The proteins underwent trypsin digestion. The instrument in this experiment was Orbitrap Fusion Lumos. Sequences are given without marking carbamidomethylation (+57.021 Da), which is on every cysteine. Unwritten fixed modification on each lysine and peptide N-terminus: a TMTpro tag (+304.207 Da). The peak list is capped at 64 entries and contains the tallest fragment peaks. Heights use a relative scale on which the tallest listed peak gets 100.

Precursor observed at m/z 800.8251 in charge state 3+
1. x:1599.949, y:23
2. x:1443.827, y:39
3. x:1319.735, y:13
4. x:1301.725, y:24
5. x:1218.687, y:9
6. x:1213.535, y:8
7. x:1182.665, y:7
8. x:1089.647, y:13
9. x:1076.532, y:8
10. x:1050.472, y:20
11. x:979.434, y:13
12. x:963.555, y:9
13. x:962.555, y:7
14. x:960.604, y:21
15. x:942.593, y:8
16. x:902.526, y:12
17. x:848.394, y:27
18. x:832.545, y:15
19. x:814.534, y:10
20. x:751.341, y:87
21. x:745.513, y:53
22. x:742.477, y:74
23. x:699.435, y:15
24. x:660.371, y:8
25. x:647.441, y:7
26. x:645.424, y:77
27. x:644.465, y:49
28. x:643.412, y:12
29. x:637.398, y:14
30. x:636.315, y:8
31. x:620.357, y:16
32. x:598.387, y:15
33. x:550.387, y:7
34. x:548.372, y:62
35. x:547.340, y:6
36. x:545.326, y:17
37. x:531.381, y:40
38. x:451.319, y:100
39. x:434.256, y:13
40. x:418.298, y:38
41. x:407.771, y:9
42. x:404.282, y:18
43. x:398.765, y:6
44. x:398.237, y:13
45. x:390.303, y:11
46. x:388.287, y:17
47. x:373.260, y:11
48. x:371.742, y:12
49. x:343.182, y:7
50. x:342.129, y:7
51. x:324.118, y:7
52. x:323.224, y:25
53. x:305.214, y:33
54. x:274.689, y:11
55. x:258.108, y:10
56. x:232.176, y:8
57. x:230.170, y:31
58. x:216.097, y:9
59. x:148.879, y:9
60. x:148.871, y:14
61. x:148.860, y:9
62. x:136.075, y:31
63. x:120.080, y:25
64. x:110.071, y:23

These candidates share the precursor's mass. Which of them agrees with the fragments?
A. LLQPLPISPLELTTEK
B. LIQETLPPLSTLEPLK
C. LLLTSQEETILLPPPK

The answer is C. Matched b and y ions: 3 for A, 3 for B and 15 for C.

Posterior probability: 99%
Assigned peaks: 451.319 = y1, 548.372 = y2, 274.689 = y2++, 645.424 = y3, 742.477 = y4, 371.742 = y4++, 418.298 = b1, 531.381 = b2, 644.465 = b3, 745.513 = b4, 832.545 = b5, 960.604 = b6, 1089.647 = b7, 1218.687 = b8, 1319.735 = b9, 814.534 = b5-H2O, 942.593 = b6-H2O, 1301.725 = b9-H2O, 390.303 = a1, 216.097 = int(SQ), 258.108 = int(QE), 305.214 = whole tag